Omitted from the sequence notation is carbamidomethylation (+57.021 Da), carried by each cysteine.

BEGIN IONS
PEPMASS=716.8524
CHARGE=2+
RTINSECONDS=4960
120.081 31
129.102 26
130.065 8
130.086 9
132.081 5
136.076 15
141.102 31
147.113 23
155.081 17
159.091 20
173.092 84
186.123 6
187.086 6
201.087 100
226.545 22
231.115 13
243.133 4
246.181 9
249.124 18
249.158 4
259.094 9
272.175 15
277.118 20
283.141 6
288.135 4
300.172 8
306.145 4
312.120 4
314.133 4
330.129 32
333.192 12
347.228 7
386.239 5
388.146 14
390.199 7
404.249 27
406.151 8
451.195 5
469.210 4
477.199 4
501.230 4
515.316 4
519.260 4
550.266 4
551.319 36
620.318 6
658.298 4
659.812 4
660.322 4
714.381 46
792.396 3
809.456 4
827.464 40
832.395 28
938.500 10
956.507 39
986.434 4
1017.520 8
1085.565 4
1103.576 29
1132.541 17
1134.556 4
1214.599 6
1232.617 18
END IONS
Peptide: AEEFELYFGTVK (prob. 0.99)
Modifications: none; Elemental formula: C68H97N13O21; Precursor mass error: -1.4 ppm; Backbone bonds with an ion: 10 of 11; From protein: Fibronectin type-III domain-containing protein (Ferpe_1845, H9UEF3); Organism: Fervidobacterium pennivorans; Neutral mass: 1431.690 Da; Residues whose order the peaks leave open: A1-E2
Fragment ions: 120.08 [immonium F], 129.10 [y1-H2O], 130.09 [y1-NH3], 136.08 [immonium Y], 147.11 [y1], 173.09 [a2], 201.09 [b2], 243.13 [int. EL], 246.18 [y2], 249.12 [int. EF-CO], 259.09 [int. EE], 277.12 [int. EF], 288.14 [int. FGT-H2O], 306.15 [int. FGT], 312.12 [b3-H2O], 330.13 [b3], 347.23 [y3], 386.24 [y4-H2O], 390.20 [int. FEL], 404.25 [y4], 469.21 [int. YFGT], 477.20 [b4], 551.32 [y5], 714.38 [y6], 809.46 [y7-H2O], 827.46 [y7], 938.50 [y8-H2O], 956.51 [y8], 1085.57 [y9-H2O], 1103.58 [y9], 1214.60 [y10-H2O], 1232.62 [y10]

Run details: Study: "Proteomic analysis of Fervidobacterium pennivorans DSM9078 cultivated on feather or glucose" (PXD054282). Material from Fervidobacterium pennivorans DSM 9078 was analysed. Proteolysis: trypsin. These spectra were measured on Orbitrap Exploris 480.